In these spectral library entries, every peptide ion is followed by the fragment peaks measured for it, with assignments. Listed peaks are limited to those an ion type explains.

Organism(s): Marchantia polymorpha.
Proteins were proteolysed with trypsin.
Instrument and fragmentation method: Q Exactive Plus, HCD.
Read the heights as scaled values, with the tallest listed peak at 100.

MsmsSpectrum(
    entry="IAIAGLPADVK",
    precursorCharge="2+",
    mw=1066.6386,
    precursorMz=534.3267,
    mz=[129.102, 130.086, 143.118, 147.113, 157.133, 169.096, 171.112, 185.128, 211.143, 242.150, 246.180, 256.165, 284.124, 298.212, 313.186, 355.233, 361.208, 369.250, 383.191, 398.276, 426.270, 442.264, 511.288, 529.297, 642.383, 699.402, 770.438, 883.523, 954.560],
    ab=[8, 3, 11, 7, 57, 2, 5, 100, 3, 13, 15, 7, 21, 24, 8, 4, 6, 4, 9, 6, 6, 3, 3, 75, 7, 69, 86, 36, 17],
    annotation=["y1-H2O", "y1-NH3", "int(GL-CO)", "y1", "a2", "int(PA)", "int(GL)", "b2", "int(LP)", "int(IAG)", "y2", "int(AIA)", "int(PAD)", "b3", "int(AIAG)", "int(IAGL)", "y3", "b4", "int(PADV)", "a5", "b5", "y9(2+)", "y5-H2O", "y5", "y6", "y7", "y8", "y9", "y10"]
)
Match confidence: 99%

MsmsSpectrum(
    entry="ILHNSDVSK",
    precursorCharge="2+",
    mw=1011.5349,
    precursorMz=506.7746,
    mz=[110.071, 129.102, 130.086, 147.112, 199.180, 202.083, 216.134, 227.174, 234.144, 251.149, 252.109, 317.111, 333.212, 364.234, 384.687, 385.178, 393.690, 450.232, 454.166, 478.279, 497.769, 535.273, 649.313, 680.336, 768.369, 779.403, 786.373, 866.440, 899.453],
    ab=[32, 29, 11, 29, 30, 3, 6, 7, 19, 8, 8, 3, 13, 15, 4, 5, 100, 34, 13, 3, 4, 8, 33, 9, 3, 4, 38, 2, 5],
    annotation=["immonium H", "y1-H2O", "y1-NH3", "y1", "a2", "int(NS)", "y2-H2O", "b2", "y2", "int(LH)", "int(HN)", "int(NSD)", "y3", "b3", "y7-H2O(2+)", "y7-NH3(2+)", "y7(2+)", "y8(2+)", "int(HNSD)", "b4", "precursor-H2O(2+)", "y5", "y6", "b6", "y7-H2O", "b7", "y7", "b8", "y8"]
)
Match confidence: 99%

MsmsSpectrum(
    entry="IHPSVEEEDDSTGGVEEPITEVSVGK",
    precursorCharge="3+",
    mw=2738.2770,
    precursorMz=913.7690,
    mz=[102.055, 129.102, 147.112, 183.149, 186.123, 201.123, 204.134, 211.142, 229.118, 251.149, 259.091, 303.204, 390.234, 465.267, 489.301, 576.243, 661.285, 689.797, 719.399, 727.305, 830.387, 841.348, 921.444, 929.528, 1036.458, 1040.555, 1058.562, 1151.473, 1187.613, 1220.491, 1238.500, 1343.696, 1396.579, 1400.726, 1453.611, 1552.648],
    ab=[14, 22, 17, 16, 9, 9, 21, 14, 12, 41, 21, 10, 29, 34, 14, 8, 10, 9, 31, 24, 10, 9, 10, 100, 10, 17, 28, 15, 73, 13, 11, 12, 13, 8, 37, 10],
    annotation=["immonium E", "y1-H2O", "y1", "int(PI-CO)", "y2-H2O", "int(VE-CO)", "y2", "int(PI)", "int(VE)", "b2", "int(EE)", "y3", "y4", "y9(2+)", "y5", "b10(2+)", "b12-H2O(2+)", "b13-H2O(2+)", "y7", "b14(2+)", "y24(3+)", "b16(2+)", "b8", "y9", "b9", "y10-H2O", "y10", "b10", "y11", "b11-H2O", "b11", "y13", "b13", "y14", "b14", "b15"]
)
Match confidence: 99%